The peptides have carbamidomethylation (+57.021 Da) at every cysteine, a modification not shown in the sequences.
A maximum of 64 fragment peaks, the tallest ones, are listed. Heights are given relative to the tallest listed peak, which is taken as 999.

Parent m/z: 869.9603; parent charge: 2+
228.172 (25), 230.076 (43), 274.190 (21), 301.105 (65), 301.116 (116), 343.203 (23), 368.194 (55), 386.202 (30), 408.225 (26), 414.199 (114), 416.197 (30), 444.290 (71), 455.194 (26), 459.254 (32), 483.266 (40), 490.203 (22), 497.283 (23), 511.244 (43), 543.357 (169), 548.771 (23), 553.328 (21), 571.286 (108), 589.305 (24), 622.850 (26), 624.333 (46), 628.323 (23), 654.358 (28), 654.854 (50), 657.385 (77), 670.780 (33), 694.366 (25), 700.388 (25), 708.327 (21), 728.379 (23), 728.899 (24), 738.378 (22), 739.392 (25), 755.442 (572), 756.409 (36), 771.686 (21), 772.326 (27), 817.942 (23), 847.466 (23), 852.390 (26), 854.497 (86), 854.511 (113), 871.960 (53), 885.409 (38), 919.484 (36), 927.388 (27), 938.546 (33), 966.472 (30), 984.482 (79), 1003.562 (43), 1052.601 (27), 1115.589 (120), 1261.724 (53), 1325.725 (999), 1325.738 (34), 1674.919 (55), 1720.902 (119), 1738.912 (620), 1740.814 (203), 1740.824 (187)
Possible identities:
  IDGGAPLNM(+15.99)VPDVAVVR: 99%
Mods: oxidation on M9; Molecular formula: C75H127N21O24S; Error: -1.3 ppm; Bonds covered: 8 of 16; Source protein: Carboxypeptidase G2 (CCNA_01677, A0A0H3C8N3); Location: 257-273; Taxon: Caulobacter vibrioides
Assignments: int. DGG at 230.076, y2 at 274.190, int. DGGA at 301.116, a5 at 386.202, b5 at 414.199, y4 at 444.290, y5 at 543.357, b7 at 624.333, y12-H2O 2+ at 654.358, y12-NH3 2+ at 654.854, b8 at 738.378, y7 at 755.442, y8 at 854.511, b9 at 885.409, b10-H2O at 966.472, b10 at 984.482, y10 at 1115.589, y12-CH4SO at 1261.724, y12 at 1325.725, precursor at 1738.912

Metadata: The specimen is from Caulobacter vibrioides NA1000. Proteins were cut into peptides with trypsin. Tandem mass spectra were obtained on timsTOF Pro.